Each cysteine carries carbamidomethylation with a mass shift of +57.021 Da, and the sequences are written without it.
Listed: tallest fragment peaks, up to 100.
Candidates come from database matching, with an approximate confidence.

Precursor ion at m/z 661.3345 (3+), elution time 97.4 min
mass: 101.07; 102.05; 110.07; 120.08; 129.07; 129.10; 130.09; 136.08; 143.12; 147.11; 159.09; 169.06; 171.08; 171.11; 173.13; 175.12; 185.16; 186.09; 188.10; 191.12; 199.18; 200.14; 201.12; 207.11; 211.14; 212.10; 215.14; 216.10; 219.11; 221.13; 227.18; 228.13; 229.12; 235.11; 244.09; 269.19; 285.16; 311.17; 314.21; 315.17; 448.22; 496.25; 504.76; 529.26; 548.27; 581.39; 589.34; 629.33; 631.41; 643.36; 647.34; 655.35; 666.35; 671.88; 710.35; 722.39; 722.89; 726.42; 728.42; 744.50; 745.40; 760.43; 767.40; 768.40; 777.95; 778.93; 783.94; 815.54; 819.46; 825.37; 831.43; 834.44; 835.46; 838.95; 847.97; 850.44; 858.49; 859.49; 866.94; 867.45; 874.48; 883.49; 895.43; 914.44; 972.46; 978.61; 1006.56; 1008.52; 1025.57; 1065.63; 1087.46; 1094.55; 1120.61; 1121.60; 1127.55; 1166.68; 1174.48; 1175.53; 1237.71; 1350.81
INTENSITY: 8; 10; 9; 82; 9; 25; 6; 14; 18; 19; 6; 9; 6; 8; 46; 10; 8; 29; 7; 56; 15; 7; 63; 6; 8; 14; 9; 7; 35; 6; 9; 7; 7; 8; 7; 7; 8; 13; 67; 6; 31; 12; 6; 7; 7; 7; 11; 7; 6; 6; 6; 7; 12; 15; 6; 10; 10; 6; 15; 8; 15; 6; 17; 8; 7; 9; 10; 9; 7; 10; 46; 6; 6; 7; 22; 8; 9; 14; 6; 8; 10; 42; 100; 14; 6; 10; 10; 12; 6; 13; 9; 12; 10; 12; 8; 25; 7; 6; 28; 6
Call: GQVTELGAVNVM(ox)TGIYTGR (probable)
Calculated mass: 1980.9939 Da
Share of listed intensity explained: 11%
Backbone bonds with an ion: 8 of 18
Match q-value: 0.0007
Precursor neutral mass: 1980.982 Da
Residues the ladder does not order: G1-Q2, T4-V9, N10-V11, G14-I15, Y16-G18
Peak assignments: imm Q = 101.07 | imm E = 102.05 | imm Y = 136.08 | b(2)-17 = 169.06 | y(1) = 175.12 | b(2) = 186.09 | b(3) = 285.16 | y(4) = 496.25 | y(6) = 666.35 | y(7) = 767.40 | y(8)-64 = 850.44 | y(8) = 914.44 | y(10) = 1127.55
Likely interfering peptide: AFAGADTLATSYALATAIKK (3+, m/z 662.03): y(1) = 147.11 | b(2) = 219.11 | y(6) = 631.41 | y(7) = 744.50 | y(10) = 1065.63 | y(11) = 1166.68 | y(12) = 1237.71

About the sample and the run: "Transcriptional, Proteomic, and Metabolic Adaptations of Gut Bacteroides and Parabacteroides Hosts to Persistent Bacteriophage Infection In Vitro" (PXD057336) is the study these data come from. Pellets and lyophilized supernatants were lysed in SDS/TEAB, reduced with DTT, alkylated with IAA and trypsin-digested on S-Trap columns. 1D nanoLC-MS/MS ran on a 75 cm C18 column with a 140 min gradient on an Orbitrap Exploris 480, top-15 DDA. Protein digestion was performed with trypsin. Spectra were recorded on Orbitrap Exploris 480 using HCD fragmentation.